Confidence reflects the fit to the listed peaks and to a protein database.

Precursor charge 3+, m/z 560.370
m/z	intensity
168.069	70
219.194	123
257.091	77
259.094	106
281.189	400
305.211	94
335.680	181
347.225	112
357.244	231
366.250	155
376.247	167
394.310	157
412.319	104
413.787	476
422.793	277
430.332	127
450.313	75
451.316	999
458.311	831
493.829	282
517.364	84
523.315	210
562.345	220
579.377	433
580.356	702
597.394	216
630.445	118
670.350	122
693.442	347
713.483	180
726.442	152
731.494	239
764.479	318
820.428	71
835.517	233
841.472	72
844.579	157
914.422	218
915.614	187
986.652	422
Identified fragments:
451.316: y1 +K[+304.2054]
580.356: y2 +E
693.442: y3 +L
347.225: y3^2
764.479: y4 +A
835.517: y5 +A
517.364: b2 +[+304.2054]-LV
630.445: b3 +L
731.494: b4 +T
844.579: b5 +L
915.614: b6 +A
986.652: b7 +A
562.345: y2-H2O
713.483: b4-H2O
305.211: tag ion
Putative peptide: [+304.2054]-LVLTLAALEK[+304.2054] (0.99)
Mods: an iTRAQ 8-plex tag on the N-terminus and an iTRAQ 8-plex tag on K10
Molecular formula: C64[13C]14H139N17[15N]2O20
Calculated monoisotopic mass: 1678.0854 Da
Matched intensity: 45%
Protein: Large ribosomal subunit protein uL4m (PTTT1_LOCUS29714, A0A8J9SYT8)
Position in protein: 167-176
Protein's organism: Phaeodactylum tricornutum
Observed mass: 1678.088 Da

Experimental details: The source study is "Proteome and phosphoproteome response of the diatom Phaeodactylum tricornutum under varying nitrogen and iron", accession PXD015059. The biological source of the sample is Phaeodactylum tricornutum. Recorded for this sample: material: cells. Digestion enzyme: trypsin. The instrument was LTQ Orbitrap Velos.